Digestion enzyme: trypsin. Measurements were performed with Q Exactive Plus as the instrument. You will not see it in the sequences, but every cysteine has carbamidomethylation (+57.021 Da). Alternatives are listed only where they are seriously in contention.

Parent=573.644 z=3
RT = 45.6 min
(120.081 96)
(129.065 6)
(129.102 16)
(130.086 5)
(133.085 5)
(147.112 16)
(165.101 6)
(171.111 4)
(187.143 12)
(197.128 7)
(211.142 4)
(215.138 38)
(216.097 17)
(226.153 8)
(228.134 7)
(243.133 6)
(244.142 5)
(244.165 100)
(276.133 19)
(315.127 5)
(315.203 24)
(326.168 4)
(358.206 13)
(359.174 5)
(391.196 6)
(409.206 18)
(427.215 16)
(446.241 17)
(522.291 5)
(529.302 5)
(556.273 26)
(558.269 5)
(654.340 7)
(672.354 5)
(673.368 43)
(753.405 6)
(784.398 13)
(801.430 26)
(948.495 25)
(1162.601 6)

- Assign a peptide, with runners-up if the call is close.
  EITTLGGVFQVQMAPK
Conf.: confident, 99%

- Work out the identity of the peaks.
  244.17 (y2) | 120.08 (Imm-F) | 673.37 (y6) | 215.14 (a2) | 801.43 (y7) | 948.50 (y8) | 315.20 (y3) | 276.13 (internal FQ) | 446.24 (y4) | 147.11 (y1) | 129.10 (y1-H2O) | 427.22 (b4-H2O) | 784.40 (y7-NH3) | 226.15 (y2-H2O) | 654.34 (b7-H2O) | 228.13 (internal QV) | 753.41 (b8-H2O) | 243.13 (b2) | 130.09 (y1-NH3) | 359.17 (internal VQM) | 672.35 (b7) | 171.11 (internal LG) | 326.17 (b3-H2O)

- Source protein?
  Eukaryotic translation initiation factor 2 subunit 1 (NEZAVI_LOCUS2170, A0A9P0E2B6), residues 261 to 276 (other genes whose proteins hold it: 1).